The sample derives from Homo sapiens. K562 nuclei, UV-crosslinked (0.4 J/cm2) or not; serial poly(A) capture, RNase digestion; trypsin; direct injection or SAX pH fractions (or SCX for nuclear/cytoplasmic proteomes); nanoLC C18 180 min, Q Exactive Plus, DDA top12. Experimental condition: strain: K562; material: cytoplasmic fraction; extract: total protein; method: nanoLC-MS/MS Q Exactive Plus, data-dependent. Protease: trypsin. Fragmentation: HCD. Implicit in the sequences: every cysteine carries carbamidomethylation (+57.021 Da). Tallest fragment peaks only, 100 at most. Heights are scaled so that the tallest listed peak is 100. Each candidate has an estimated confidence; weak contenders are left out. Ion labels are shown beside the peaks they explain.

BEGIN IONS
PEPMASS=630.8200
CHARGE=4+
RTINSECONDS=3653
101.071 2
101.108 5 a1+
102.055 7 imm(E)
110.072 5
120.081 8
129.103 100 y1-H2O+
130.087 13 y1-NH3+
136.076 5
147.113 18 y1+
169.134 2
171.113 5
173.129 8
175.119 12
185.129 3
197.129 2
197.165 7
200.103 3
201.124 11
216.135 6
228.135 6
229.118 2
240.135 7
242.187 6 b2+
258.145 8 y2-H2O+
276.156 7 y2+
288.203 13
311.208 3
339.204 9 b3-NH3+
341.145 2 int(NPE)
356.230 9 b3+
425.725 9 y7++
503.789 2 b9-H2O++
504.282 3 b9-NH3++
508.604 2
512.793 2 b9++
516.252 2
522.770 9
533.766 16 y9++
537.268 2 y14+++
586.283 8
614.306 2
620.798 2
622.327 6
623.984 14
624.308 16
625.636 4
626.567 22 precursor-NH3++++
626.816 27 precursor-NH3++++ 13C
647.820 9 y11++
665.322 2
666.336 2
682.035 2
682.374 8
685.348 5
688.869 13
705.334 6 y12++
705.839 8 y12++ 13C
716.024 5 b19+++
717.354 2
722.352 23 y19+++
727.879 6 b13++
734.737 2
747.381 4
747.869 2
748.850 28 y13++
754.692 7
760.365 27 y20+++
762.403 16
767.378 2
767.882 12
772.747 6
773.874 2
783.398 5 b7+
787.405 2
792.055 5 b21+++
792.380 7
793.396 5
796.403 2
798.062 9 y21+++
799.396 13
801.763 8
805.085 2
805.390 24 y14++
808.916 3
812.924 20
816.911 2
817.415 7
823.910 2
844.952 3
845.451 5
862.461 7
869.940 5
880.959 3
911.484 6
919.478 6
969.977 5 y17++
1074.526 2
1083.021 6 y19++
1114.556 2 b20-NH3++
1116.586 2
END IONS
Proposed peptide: KINPENSKLSDLDSETRSMVEK
How sure: 99%
Modifications: none
Formula: C104H178N30O40S
Monoisotopic mass: 2519.2537 Da
Precursor mass error: -1.1 ppm
Share of listed intensity explained: 54%
Source protein: Nuclear migration protein nudC (NUDC, Q9Y266)
Organism: Homo sapiens